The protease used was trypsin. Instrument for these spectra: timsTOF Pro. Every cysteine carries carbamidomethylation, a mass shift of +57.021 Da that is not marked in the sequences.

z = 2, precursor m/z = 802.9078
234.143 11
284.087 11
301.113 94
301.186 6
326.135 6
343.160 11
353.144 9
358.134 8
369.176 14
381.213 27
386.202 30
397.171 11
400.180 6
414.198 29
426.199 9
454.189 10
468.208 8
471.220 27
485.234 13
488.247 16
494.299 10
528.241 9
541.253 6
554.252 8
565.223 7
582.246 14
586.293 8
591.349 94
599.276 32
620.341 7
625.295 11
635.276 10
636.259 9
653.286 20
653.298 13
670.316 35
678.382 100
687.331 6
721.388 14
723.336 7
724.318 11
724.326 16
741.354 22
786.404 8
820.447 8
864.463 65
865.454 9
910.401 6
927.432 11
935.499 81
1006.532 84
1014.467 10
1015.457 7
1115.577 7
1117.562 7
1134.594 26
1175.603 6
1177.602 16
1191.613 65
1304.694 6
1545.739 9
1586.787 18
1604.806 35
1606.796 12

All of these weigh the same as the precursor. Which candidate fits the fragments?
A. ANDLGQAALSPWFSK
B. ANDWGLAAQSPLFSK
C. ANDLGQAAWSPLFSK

(C)

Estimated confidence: 0.98
Annotated peaks:
- y(2), 234.143
- b(3)-NH3, 284.087
- b(3), 301.113
- int(NDL), 343.160
- y(3), 381.213
- a(4), 386.202
- b(4)-NH3, 397.171
- int(NDLG), 400.180
- b(4), 414.198
- b(5)-NH3, 454.189
- b(5), 471.220
- y(4), 494.299
- b(6)-NH3, 582.246
- y(5), 591.349
- b(6), 599.276
- b(7)-NH3, 653.286
- b(7), 670.316
- y(6), 678.382
- b(8)-H2O, 723.336
- b(8)-NH3, 724.326
- b(8), 741.354
- y(7), 864.463
- b(9)-NH3, 910.401
- b(9), 927.432
- y(8), 935.499
- y(9), 1006.532
- b(10), 1014.467
- y(10)-NH3, 1117.562
- y(10), 1134.594
- y(11), 1191.613
- y(12), 1304.694
- precursor, 1604.806
Probably mixed in: VVMVEDIVTTGLSSR, 2+, precursor 803.43. Ions: y(7) 721.388, b(7) 786.404, y(8) 820.447, y(11) 1177.602